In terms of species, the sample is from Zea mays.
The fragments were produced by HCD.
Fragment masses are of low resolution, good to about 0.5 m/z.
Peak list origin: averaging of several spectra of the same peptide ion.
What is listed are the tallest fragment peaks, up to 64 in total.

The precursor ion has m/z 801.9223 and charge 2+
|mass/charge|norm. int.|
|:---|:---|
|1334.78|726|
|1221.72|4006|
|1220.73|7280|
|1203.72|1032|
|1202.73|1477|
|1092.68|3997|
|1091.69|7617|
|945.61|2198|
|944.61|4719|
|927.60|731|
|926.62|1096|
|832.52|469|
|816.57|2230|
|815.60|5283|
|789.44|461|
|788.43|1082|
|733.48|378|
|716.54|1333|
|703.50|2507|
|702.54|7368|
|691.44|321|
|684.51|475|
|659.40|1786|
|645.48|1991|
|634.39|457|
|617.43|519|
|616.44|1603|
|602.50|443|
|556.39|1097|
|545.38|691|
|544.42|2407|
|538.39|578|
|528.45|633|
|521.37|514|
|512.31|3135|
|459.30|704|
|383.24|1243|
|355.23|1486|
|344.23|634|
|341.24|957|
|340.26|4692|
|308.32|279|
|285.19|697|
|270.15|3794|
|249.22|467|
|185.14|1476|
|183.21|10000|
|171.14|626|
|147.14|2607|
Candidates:
  GDPIEFELGTGQVIK - 99%
Modifications: none; Elemental formula: C72H115N17O24; Theoretical neutral mass: 1601.8301 Da; Cleavages seen: 9 of 14; Residues the ladder does not order: G1-P3, G11-I14
Assignments:
1091.69 → y10
702.54 → y7
1220.73 → y11
815.60 → y8
944.61 → y9
1221.72 → y11 isotope
1092.68 → y10 isotope
270.15 → b3
512.31 → b5
147.14 → y1
703.50 → y7 isotope
544.42 → y5
816.57 → y8 isotope
945.61 → y9 isotope
645.48 → y6
659.40 → b6
355.23 → a4
1202.73 → y11-H2O
383.24 → b4
926.62 → y9-H2O
788.43 → b7
545.38 → y5 isotope
684.51 → y7-H2O
789.44 → b7 isotope